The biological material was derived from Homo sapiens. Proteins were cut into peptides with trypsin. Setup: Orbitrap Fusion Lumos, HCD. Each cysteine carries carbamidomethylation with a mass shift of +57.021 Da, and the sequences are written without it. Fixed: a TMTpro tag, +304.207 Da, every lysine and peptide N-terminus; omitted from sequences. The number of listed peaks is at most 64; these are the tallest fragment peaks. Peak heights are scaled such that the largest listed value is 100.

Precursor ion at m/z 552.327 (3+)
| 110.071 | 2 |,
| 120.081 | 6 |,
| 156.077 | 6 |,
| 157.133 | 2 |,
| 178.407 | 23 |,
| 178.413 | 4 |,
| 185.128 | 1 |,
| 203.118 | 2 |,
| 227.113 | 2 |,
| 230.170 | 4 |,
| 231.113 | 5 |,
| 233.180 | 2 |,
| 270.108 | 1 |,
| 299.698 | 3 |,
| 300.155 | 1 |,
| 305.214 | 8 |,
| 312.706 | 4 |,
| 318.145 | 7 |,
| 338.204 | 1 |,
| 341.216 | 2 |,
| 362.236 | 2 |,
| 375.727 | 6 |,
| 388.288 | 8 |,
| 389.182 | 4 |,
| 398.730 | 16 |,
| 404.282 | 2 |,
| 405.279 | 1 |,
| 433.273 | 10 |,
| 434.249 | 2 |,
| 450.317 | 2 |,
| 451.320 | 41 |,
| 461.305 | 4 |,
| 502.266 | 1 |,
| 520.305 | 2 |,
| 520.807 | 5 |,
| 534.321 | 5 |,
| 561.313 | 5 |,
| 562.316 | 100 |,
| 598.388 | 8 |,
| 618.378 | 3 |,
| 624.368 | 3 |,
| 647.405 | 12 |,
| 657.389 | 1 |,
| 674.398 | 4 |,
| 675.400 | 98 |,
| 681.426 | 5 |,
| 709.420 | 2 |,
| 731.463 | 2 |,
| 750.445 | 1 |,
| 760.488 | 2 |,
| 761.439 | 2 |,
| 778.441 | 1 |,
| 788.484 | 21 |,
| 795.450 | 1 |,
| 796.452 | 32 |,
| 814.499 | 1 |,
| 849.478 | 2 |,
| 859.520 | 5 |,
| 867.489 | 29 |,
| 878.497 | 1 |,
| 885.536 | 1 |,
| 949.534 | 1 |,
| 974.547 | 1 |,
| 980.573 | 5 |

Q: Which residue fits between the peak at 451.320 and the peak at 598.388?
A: The gap equals 147.068 and corresponds to phenylalanine (F), which has a residue mass of 147.068.

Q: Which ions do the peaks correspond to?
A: b(3) 562.32, b(4) 675.40, y(1) 451.32, y(4) 796.45, y(5) 867.49, b(5) 788.48, y(4) 2+ 398.73, a(4) 647.41, b(2) 433.27, y(2) 598.39, cleaved tag 305.21, imm. F 120.08, a(3) 534.32, y(6) 980.57, y(3) 681.43, b(6) 859.52, int. T[-18.0106]F 231.11, y(2) 2+ 299.70, b(1) 362.24, a(5) 760.49, y(3) 2+ 341.22, y(5)-H2O 849.48, int. LA-CO 157.13, y(5) 2+ 434.25, int. T[-18.0106]F-CO 203.12, b(7) 974.55, y(4)-H2O 778.44, b(4)-H2O 657.39, int. ADT[-18.0106] 270.11, a(2) 405.28, int. LAD 300.16, int. LA 185.13

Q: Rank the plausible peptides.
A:
  GAEILADT[-18.0106]FK | strong, 90%

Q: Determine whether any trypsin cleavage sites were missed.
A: No.

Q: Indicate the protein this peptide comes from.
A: N(G),N(G)-dimethylarginine dimethylaminohydrolase 1 (DDAH1, O94760), residues 150 to 159.

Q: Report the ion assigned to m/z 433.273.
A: What appears at m/z 433.273 is b(2), namely the first 2 residues (GA), charge 1+.